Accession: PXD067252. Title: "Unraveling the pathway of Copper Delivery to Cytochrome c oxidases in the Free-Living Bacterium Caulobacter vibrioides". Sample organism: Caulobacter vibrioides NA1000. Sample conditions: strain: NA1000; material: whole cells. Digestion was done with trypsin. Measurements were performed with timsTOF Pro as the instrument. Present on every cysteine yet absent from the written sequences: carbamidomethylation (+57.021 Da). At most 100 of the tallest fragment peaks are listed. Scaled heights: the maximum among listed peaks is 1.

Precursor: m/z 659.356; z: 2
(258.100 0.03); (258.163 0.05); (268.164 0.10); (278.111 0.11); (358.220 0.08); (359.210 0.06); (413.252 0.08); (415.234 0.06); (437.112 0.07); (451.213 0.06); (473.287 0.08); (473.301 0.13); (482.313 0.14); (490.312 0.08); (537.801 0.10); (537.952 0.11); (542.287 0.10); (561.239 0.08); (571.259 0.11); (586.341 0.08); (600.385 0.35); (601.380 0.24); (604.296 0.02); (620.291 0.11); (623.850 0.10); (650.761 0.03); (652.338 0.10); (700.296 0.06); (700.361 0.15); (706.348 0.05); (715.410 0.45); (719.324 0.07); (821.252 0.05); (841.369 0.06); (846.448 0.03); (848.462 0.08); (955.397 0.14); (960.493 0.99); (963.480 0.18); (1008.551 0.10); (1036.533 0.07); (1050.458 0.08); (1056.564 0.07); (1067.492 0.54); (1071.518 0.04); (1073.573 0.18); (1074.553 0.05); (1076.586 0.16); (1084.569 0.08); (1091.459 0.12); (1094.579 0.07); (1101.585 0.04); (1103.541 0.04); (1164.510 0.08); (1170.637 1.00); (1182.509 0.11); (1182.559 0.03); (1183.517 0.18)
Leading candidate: FPLGGMDKPTVR [99%]
Molecular formula: C59H96N16O16S | Bonds covered: 7 of 11 | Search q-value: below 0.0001 | Source protein: tRNA-specific 2-thiouridylase MnmA (mnmA, P58074) | Location: 178-189 | Organism: Caulobacter vibrioides
Fragment matches:
internal-PLG	268.164
b3	358.220
b4	415.234
internal-PLGGMD	571.259
y5	600.385
y6	715.410
y7	846.448
y9	960.493
y10-17	1056.564
y10	1073.573
y11	1170.637